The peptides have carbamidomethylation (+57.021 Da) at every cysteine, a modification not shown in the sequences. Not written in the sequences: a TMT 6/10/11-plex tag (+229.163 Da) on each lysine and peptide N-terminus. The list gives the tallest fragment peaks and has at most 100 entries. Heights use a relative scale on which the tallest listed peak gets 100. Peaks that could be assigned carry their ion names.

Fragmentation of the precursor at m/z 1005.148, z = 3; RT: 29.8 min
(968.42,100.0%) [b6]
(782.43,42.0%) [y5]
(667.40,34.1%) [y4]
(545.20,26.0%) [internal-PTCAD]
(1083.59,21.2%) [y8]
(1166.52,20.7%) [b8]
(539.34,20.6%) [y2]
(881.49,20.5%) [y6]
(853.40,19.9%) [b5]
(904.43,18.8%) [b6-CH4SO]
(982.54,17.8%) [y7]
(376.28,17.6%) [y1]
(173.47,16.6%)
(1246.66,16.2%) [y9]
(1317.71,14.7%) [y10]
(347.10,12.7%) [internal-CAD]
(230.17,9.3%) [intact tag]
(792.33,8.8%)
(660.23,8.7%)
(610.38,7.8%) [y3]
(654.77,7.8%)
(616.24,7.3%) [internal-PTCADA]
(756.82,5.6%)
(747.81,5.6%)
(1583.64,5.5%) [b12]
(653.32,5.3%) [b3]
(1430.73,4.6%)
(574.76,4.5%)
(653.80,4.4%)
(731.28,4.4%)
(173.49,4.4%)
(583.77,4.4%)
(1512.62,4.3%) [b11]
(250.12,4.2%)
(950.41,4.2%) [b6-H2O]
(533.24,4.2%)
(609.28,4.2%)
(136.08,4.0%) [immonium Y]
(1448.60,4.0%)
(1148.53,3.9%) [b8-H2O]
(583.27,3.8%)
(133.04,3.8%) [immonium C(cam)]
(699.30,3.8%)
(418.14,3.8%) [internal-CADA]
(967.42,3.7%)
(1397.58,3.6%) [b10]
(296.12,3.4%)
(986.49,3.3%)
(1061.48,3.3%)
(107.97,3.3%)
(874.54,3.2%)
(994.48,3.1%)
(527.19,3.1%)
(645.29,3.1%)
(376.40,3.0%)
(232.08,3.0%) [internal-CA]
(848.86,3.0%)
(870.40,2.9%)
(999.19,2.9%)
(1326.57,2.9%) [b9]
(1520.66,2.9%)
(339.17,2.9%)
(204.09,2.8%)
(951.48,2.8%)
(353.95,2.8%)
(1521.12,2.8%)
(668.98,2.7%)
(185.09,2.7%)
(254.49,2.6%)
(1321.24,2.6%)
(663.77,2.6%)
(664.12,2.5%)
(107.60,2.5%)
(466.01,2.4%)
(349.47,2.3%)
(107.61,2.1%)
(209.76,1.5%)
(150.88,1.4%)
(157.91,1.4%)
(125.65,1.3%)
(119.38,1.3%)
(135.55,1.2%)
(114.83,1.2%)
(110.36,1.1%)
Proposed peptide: M(+15.99)EFEADPTCADALAYTTVDGAYK
Certainty: 0.99
Theoretical neutral mass: 3012.4138 Da | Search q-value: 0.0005 | Measured neutral mass: 3012.422 Da | Residues whose order the peaks leave open: M1-F3, E4-A5, P7-T8

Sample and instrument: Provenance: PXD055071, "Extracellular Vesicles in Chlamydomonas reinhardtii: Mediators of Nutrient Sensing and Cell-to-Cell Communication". The sample under study is from Chlamydomonas reinhardtii. Cleavage enzyme: trypsin. How were the spectra acquired? On Orbitrap Fusion, using HCD.